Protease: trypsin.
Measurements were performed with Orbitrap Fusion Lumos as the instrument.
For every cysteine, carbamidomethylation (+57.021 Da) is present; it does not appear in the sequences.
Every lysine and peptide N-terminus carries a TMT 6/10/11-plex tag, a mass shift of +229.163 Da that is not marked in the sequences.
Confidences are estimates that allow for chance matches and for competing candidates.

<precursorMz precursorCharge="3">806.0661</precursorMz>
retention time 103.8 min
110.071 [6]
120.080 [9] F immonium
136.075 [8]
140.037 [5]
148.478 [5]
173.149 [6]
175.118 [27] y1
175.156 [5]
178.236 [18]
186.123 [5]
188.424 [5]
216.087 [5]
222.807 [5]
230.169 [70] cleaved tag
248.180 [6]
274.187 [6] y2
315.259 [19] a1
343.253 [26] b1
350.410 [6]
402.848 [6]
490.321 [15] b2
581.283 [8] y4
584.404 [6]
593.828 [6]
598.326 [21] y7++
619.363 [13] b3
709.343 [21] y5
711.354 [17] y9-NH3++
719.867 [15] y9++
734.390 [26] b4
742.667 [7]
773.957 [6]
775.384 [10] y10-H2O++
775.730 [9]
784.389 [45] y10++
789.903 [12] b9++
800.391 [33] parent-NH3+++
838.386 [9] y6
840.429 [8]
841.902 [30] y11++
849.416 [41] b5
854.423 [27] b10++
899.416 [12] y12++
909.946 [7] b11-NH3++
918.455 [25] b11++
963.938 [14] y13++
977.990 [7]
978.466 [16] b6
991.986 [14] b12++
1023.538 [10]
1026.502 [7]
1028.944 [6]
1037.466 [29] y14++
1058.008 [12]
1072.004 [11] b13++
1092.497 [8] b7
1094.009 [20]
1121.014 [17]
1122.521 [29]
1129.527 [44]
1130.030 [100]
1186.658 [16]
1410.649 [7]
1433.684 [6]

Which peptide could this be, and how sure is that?
LFEDDENEKEQFCVR (confidence 99%)

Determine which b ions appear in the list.
b1, b2, b3, b4, b5, b6, b7, b9, b10, b11, b12 and b13.

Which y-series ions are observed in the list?
y1, y2, y4, y5, y6, y7, y9, y10, y11, y12, y13 and y14.

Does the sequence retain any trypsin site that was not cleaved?
The number of missed sites is 1: after K9.

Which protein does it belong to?
A-kinase anchor protein 2 C-terminal domain-containing protein (PALM2AKAP2, A0ABI7WIE6), residues 656 to 670.